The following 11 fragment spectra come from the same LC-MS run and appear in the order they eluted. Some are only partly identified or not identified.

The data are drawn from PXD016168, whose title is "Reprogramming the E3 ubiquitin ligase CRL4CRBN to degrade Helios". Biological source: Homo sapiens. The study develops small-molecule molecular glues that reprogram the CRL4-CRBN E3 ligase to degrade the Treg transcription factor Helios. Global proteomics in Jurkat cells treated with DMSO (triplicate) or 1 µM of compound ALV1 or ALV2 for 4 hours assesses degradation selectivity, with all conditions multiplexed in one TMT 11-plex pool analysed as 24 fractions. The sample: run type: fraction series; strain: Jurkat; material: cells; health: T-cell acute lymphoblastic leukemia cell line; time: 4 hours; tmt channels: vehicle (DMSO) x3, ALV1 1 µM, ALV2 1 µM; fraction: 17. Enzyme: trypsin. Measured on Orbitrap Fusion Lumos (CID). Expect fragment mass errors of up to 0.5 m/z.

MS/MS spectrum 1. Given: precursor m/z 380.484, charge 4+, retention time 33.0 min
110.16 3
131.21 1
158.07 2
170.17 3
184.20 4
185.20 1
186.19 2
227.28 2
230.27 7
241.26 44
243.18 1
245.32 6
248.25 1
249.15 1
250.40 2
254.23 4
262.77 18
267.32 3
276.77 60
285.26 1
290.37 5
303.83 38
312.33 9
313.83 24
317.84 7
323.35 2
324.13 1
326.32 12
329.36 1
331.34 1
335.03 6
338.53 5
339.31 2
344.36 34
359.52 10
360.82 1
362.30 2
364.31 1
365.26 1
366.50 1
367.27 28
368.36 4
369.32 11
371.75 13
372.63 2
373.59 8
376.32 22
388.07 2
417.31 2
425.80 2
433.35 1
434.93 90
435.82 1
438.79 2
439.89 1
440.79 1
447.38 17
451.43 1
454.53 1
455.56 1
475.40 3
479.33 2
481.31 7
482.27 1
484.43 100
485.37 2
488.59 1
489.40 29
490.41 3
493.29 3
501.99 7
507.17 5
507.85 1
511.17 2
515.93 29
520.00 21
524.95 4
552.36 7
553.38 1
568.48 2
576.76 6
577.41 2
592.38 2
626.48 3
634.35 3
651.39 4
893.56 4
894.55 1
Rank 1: [TMT6plex]-HNAVIEHLK[TMT6plex]
Confidence: 0.99
PTMs: a TMT 6/10/11-plex tag on the N-terminus and a TMT 6/10/11-plex tag on K9
Calculated mass: 1517.9084 Da
Matched intensity: 72%
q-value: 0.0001
Taxon: Homo sapiens
Ions assigned: [(484.43, "y6++"), (434.93, "y5++"), (276.77, "b3++"), (241.26, "b2++"), (344.36, "b7+++"), (489.40, "y2"), (515.93, "b7++"), (367.27, "b1"), (313.83, "y3++"), (376.32, "y1"), (520.00, "y7++"), (447.38, "b6++"), (326.32, "b4++"), (369.32, "y4-H2O++"), (481.31, "b2"), (552.36, "b3"), (245.32, "y2++"), (651.39, "b4"), (184.20, "b1++"), (368.36, "b1 iso1"), (893.56, "b6"), (634.35, "b4-NH3"), (490.41, "y2 iso1"), (626.48, "y3"), (110.16, "imm H"), (482.27, "b2 iso1"), (894.55, "b6 iso1"), (553.38, "b3 iso1")]

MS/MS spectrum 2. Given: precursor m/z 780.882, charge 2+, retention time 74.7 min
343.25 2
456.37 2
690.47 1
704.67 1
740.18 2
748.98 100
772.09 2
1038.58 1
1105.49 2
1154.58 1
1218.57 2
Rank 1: [TMT6plex]-LLSNM[Oxidation]MC[Carbamidomethyl]QYR
Confidence: 0.40
Next best: [TMT6plex]-LLSNMM[Oxidation]C[Carbamidomethyl]QYR (0.20)
These differ only in where the modification sits.
Ions assigned for the leading candidate: [(1218.57, "y9"), (772.09, "prec-H2O++"), (343.25, "b1"), (456.37, "b2")]

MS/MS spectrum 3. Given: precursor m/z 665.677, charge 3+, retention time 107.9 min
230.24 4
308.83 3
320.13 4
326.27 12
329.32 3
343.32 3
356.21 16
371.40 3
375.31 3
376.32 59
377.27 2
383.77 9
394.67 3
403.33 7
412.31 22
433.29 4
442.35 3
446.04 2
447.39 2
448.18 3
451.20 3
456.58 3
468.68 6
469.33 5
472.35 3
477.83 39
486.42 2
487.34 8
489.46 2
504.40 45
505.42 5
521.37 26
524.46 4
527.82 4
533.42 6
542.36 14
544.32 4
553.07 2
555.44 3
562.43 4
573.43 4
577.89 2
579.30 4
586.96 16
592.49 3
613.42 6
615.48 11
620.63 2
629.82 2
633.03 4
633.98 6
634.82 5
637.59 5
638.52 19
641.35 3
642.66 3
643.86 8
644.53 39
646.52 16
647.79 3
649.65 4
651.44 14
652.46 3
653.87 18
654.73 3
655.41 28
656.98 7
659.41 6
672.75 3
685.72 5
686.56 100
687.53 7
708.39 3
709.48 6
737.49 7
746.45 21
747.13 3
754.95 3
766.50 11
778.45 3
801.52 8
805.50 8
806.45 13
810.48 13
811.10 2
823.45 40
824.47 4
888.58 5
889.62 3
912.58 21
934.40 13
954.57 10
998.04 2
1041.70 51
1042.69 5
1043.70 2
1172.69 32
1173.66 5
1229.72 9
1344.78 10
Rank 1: [TMT6plex]-LETLPEEMGDM[Oxidation]QK[TMT6plex]
Confidence: 0.99
PTMs: a TMT 6/10/11-plex tag on the N-terminus, oxidation on M11 and a TMT 6/10/11-plex tag on K13
Calculated mass: 1994.0106 Da
Matched intensity: 69%
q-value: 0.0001
Taxon: Homo sapiens
Ions assigned: [(686.56, "b4"), (376.32, "y1"), (1041.70, "b7"), (504.40, "y2"), (823.45, "y5"), (477.83, "y6++"), (1172.69, "b8"), (655.41, "y9++"), (521.37, "b7++"), (412.31, "y5++"), (912.58, "b6"), (746.45, "b11++"), (646.52, "y9-H2O++"), (586.96, "b8++"), (542.36, "y7++"), (651.44, "y3"), (806.45, "y5-NH3"), (810.48, "b12++"), (326.27, "y3++"), (766.50, "y4"), (615.48, "b9++"), (1344.78, "b10"), (954.57, "y6"), (1229.72, "b9"), (383.77, "y4++"), (805.50, "y5-H2O"), (487.34, "y2-NH3"), (687.53, "b4 iso1"), (1173.66, "b8 iso1"), (1042.69, "b7 iso1"), (505.42, "y2 iso1"), (824.47, "y5 iso1"), (573.43, "b3"), (472.35, "b2"), (652.46, "y3 iso1"), (555.44, "b3-H2O"), (343.32, "b1"), (377.27, "y1 iso1"), (486.42, "y2-H2O")]

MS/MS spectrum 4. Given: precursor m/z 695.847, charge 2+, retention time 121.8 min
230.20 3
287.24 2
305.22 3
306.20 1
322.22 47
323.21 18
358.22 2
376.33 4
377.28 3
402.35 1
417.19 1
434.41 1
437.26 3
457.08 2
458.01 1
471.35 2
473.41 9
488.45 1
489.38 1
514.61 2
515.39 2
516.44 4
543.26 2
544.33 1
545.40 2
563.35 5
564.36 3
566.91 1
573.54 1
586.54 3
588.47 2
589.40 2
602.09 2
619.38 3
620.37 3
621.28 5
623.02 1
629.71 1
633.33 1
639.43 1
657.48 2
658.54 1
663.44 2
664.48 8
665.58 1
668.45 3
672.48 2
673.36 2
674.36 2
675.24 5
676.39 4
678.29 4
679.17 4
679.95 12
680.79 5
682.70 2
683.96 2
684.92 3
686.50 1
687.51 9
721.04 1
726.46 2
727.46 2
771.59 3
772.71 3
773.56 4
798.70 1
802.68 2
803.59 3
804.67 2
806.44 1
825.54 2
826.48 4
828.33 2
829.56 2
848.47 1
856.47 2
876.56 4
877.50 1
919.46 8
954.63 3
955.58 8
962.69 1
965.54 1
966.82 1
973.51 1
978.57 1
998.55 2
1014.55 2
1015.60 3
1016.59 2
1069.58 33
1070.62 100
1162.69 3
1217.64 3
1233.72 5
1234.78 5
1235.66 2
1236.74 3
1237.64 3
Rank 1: [TMT6plex]-FGEYVEDFR
Confidence: 0.98
PTMs: a TMT 6/10/11-plex tag on the N-terminus
Calculated mass: 1389.6768 Da
Matched intensity: 21%
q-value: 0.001
Taxon: Homo sapiens
Ions assigned: [(322.22, "y2"), (1069.58, "b7"), (563.35, "b3"), (305.22, "y2-NH3"), (954.63, "b6"), (437.26, "y3"), (828.33, "y6")]

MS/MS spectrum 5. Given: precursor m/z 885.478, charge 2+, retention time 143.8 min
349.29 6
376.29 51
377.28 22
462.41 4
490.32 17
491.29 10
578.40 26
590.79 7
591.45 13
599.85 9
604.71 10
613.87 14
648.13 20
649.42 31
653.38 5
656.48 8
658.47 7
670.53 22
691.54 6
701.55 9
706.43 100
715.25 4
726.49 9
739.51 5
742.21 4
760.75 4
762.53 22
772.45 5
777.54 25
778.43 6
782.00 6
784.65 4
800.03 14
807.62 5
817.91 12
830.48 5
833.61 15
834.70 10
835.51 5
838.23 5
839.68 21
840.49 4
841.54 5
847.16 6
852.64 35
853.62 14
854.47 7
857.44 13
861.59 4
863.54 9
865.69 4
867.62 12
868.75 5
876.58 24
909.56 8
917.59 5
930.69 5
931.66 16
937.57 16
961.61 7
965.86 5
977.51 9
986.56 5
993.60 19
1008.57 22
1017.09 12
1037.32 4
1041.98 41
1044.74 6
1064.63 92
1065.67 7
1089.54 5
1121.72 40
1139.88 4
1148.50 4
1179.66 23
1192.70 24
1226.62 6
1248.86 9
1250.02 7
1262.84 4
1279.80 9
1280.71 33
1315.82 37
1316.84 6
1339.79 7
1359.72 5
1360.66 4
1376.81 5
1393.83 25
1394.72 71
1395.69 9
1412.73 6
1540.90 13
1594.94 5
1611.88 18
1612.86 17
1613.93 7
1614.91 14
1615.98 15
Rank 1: [TMT6plex]-FLTDAC[Carbamidomethyl]ALASDK[TMT6plex]
Confidence: 0.99
PTMs: a TMT 6/10/11-plex tag on the N-terminus, carbamidomethylation on C6 and a TMT 6/10/11-plex tag on K12
Calculated mass: 1768.9435 Da
Matched intensity: 54%
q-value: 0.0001
Taxon: Homo sapiens
Ions assigned: [(706.43, "b4"), (1064.63, "y8"), (1394.72, "b11"), (376.29, "y1"), (1121.72, "b8"), (1280.71, "y10"), (649.42, "y4"), (578.40, "y3"), (777.54, "b5"), (1393.83, "y11"), (876.58, "prec-H2O++"), (1192.70, "b9"), (1179.66, "y9"), (762.53, "y5"), (1008.57, "b7"), (377.28, "b1"), (993.60, "y7"), (490.32, "b2"), (937.57, "b6"), (833.61, "y6"), (591.45, "b3"), (834.70, "y6 iso1"), (1395.69, "b11 iso1"), (1279.80, "b10"), (909.56, "a6"), (1065.67, "y8 iso1"), (778.43, "b5 iso1"), (349.29, "a1"), (462.41, "a2")]

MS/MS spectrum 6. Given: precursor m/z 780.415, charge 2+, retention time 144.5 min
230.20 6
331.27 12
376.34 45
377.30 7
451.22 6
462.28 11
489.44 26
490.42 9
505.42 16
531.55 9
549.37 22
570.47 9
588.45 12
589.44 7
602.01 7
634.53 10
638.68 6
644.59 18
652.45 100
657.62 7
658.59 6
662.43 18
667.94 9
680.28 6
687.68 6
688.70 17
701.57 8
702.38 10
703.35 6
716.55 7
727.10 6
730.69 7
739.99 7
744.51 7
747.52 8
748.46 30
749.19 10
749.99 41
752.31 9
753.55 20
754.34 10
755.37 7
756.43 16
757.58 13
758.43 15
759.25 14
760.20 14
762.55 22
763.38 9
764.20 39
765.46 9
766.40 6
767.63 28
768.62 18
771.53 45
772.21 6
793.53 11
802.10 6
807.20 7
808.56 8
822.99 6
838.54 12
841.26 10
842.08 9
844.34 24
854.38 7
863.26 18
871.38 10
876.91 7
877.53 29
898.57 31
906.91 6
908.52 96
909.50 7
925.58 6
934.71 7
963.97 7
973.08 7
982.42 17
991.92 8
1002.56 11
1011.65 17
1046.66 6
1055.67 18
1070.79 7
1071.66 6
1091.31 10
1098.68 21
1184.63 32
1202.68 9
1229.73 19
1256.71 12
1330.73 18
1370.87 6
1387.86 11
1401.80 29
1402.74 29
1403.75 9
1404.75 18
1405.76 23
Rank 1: [TMT6plex]-TMSIMDFEK[TMT6plex]
Confidence: 0.99
PTMs: a TMT 6/10/11-plex tag on the N-terminus and a TMT 6/10/11-plex tag on K9
Calculated mass: 1558.8141 Da
Matched intensity: 37%
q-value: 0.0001
Taxon: Homo sapiens
Ions assigned: [(652.45, "y3"), (908.52, "b6"), (771.53, "prec-H2O++"), (376.34, "y1"), (1184.63, "b8"), (898.57, "y5"), (767.63, "y4"), (549.37, "b3"), (1098.68, "y7"), (1229.73, "y8"), (1055.67, "b7"), (662.43, "b4"), (1011.65, "y6"), (505.42, "y2"), (331.27, "b1"), (793.53, "b5"), (462.28, "b2"), (765.46, "a5"), (909.50, "b6 iso1"), (377.30, "y1 iso1")]

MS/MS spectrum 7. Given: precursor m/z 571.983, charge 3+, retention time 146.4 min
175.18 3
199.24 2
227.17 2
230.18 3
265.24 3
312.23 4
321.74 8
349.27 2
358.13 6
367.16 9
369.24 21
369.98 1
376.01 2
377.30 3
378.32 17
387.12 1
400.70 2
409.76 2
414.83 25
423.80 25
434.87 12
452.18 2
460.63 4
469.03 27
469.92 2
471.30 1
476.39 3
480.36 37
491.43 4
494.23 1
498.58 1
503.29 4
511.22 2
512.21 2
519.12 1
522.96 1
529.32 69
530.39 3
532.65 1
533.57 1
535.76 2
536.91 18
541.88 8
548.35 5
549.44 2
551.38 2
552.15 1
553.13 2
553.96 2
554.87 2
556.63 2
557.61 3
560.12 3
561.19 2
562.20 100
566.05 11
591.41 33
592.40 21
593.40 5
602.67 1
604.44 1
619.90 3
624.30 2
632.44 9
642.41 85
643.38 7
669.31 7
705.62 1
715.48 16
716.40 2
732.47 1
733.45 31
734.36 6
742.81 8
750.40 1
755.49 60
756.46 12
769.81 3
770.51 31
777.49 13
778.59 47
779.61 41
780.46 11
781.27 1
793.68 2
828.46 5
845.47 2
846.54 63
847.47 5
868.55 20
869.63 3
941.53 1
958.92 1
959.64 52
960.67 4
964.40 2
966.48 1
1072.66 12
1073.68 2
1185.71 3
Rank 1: [TMT6plex]-C[Carbamidomethyl]LETLLILC[Carbamidomethyl]GHR
Confidence: 0.99
PTMs: a TMT 6/10/11-plex tag on the N-terminus, carbamidomethylation on C1 and carbamidomethylation on C9
Calculated mass: 1712.9269 Da
Matched intensity: 61%
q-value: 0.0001
Taxon: Homo sapiens
Ions assigned: [(642.41, "y5"), (529.32, "y4"), (846.54, "b5"), (755.49, "y6"), (959.64, "b6"), (480.36, "b6++"), (733.45, "b4"), (770.51, "b11++"), (423.80, "b5++"), (369.24, "y3"), (868.55, "y7"), (536.91, "b7++"), (378.32, "y6++"), (715.48, "b4-H2O"), (756.46, "y6 iso1"), (1072.66, "b7"), (434.87, "y7++"), (566.05, "prec-H2O+++"), (632.44, "b3"), (367.16, "b4++"), (321.74, "y5++"), (541.88, "y9++"), (643.38, "y5 iso1"), (734.36, "b4 iso1"), (847.47, "b5 iso1"), (828.46, "b5-H2O"), (491.43, "y8++"), (312.23, "y2"), (960.67, "b6 iso1"), (503.29, "b2"), (530.39, "y4 iso1"), (265.24, "y4++"), (1185.71, "b8"), (175.18, "y1"), (869.63, "y7 iso1"), (1073.68, "b7 iso1"), (716.40, "b4-H2O iso1")]

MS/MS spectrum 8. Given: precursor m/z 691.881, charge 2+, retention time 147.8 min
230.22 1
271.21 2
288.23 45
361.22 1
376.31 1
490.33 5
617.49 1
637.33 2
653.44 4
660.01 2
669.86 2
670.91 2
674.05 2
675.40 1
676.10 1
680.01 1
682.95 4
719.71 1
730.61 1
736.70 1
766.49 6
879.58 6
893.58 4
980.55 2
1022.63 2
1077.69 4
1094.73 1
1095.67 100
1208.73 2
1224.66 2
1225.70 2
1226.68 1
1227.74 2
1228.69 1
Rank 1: [TMT6plex]-MEYILTDIR
Confidence: 0.99
PTMs: a TMT 6/10/11-plex tag on the N-terminus
Calculated mass: 1381.7478 Da
Matched intensity: 86%
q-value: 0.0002
Taxon: Homo sapiens
Ions assigned: [(1095.67, "b7"), (288.23, "y2"), (766.49, "b4"), (879.58, "b5"), (490.33, "b2"), (893.58, "y7"), (682.95, "prec-H2O++"), (653.44, "b3"), (1077.69, "b7-H2O"), (1022.63, "y8"), (1208.73, "b8"), (271.21, "y2-NH3"), (980.55, "b6")]

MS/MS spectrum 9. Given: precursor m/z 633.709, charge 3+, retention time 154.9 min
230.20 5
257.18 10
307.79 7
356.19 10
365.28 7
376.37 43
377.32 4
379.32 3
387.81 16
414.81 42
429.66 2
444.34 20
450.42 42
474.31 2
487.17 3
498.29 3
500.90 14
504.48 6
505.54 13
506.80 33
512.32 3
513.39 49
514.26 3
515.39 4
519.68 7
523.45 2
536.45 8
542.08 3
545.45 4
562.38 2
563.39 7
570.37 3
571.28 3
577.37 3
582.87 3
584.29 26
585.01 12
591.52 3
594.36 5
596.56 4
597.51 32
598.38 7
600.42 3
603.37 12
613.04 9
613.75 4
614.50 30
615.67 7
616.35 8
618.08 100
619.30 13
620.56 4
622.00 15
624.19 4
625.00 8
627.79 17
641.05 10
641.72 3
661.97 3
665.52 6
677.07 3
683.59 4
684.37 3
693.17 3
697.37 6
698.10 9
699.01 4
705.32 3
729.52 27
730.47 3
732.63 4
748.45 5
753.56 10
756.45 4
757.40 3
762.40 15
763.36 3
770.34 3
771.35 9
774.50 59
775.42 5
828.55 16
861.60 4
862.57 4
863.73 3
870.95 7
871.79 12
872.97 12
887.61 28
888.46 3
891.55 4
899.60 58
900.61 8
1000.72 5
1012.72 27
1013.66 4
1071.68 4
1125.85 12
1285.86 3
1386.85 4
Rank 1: [TMT6plex]-EGVTLVAILC[Carbamidomethyl]THK[TMT6plex]
Confidence: 0.99
PTMs: a TMT 6/10/11-plex tag on the N-terminus, carbamidomethylation on C10 and a TMT 6/10/11-plex tag on K13
Calculated mass: 1898.1065 Da
Matched intensity: 58%
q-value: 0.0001
Taxon: Homo sapiens
Ions assigned: [(774.50, "y4"), (899.60, "b7"), (513.39, "y2"), (376.37, "y1"), (414.81, "b6++"), (450.42, "b7++"), (506.80, "b8++"), (614.50, "y3"), (887.61, "y5"), (729.52, "b5"), (1012.72, "b8"), (444.34, "y5++"), (627.79, "prec-H2O+++"), (387.81, "y4++"), (828.55, "b6"), (500.90, "y6++"), (1125.85, "b9"), (257.18, "y2++"), (753.56, "b12-H2O++"), (771.35, "y12++"), (900.61, "b7 iso1"), (616.35, "b4"), (536.45, "y7++"), (307.79, "y3++"), (563.39, "b9++"), (615.67, "y3 iso1"), (1000.72, "y6"), (775.42, "y4 iso1"), (377.32, "y1 iso1"), (756.45, "y4-H2O"), (1071.68, "y7"), (515.39, "b3"), (1386.85, "b11"), (1013.66, "b8 iso1"), (888.46, "y5 iso1"), (730.47, "b5 iso1"), (514.26, "y2 iso1"), (693.17, "y10++"), (1285.86, "b10")]

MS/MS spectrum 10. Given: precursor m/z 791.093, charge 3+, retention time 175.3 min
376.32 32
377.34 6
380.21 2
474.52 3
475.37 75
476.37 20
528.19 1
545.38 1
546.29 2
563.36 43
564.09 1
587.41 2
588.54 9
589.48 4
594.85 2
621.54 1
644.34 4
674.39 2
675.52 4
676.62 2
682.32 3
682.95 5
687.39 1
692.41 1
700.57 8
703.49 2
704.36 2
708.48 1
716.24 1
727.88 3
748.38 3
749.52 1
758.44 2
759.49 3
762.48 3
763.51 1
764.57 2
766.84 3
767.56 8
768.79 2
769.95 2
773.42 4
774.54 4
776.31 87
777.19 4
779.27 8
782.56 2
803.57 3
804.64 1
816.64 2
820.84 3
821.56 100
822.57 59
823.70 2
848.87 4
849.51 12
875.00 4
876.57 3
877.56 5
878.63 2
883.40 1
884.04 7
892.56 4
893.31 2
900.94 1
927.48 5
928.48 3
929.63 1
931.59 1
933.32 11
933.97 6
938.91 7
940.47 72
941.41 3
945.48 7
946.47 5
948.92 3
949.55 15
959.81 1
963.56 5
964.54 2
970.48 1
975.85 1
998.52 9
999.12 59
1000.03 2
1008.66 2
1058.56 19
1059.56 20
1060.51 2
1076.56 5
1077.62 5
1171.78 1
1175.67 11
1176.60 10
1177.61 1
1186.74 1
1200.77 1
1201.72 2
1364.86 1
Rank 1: [TMT6plex]-YLDSIPPGQYMDSSLVK[TMT6plex]
Confidence: 0.99
PTMs: a TMT 6/10/11-plex tag on the N-terminus and a TMT 6/10/11-plex tag on K17
Calculated mass: 2370.2547 Da
Matched intensity: 48%
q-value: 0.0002
Taxon: Homo sapiens
Ions assigned: [(821.56, "b5"), (776.31, "y12++"), (475.37, "y2"), (822.57, "b5 iso1"), (376.32, "y1"), (476.37, "y2 iso1"), (933.32, "y15++"), (588.54, "y3"), (998.52, "b16++"), (377.34, "y1 iso1"), (877.56, "y6"), (675.52, "y4"), (589.48, "y3 iso1"), (892.56, "b14++"), (803.57, "b5-H2O"), (762.48, "y5"), (878.63, "y6 iso1"), (676.62, "y4 iso1"), (804.64, "b5-H2O iso1"), (763.51, "y5 iso1")]

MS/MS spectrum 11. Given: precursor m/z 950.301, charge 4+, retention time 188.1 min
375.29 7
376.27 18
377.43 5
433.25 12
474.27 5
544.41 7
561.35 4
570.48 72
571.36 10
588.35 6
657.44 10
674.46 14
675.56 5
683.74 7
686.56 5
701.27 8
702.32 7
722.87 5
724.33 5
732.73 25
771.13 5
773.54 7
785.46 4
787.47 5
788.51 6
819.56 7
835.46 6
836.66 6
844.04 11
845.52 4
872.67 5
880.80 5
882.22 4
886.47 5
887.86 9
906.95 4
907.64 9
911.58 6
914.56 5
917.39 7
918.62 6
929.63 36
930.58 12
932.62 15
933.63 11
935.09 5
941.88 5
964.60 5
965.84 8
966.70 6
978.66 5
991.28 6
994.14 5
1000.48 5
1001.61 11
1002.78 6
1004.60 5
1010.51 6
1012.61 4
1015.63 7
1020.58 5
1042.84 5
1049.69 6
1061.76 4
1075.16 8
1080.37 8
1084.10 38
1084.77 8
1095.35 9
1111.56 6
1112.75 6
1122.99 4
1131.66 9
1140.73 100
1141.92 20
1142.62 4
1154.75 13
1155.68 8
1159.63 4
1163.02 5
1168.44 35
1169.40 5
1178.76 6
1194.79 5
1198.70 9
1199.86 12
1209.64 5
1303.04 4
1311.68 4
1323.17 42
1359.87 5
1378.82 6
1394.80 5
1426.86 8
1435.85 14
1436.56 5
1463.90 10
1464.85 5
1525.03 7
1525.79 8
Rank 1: [TMT6plex]-GSGLLGSQPQPVIPASVIPEELISQAQVVLQGK[TMT6plex]
Confidence: 0.99
PTMs: a TMT 6/10/11-plex tag on the N-terminus and a TMT 6/10/11-plex tag on K33
Calculated mass: 3797.1708 Da
Matched intensity: 33%
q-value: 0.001
Taxon: Homo sapiens
Ions assigned: [(1323.17, "y23++"), (1084.10, "y18++"), (929.63, "b8"), (1168.44, "y20++"), (732.73, "b13++"), (376.27, "y1"), (674.46, "y4"), (1154.75, "b10"), (433.25, "y2"), (1199.86, "y9"), (930.58, "b8 iso1"), (1463.90, "b13 or b27++"), (657.44, "b5"), (1075.16, "y18-H2O++"), (1155.68, "b10 iso1"), (991.28, "y16++"), (911.58, "b8-H2O"), (377.43, "y1 iso1"), (872.67, "y6"), (675.56, "y4 iso1"), (561.35, "y3")]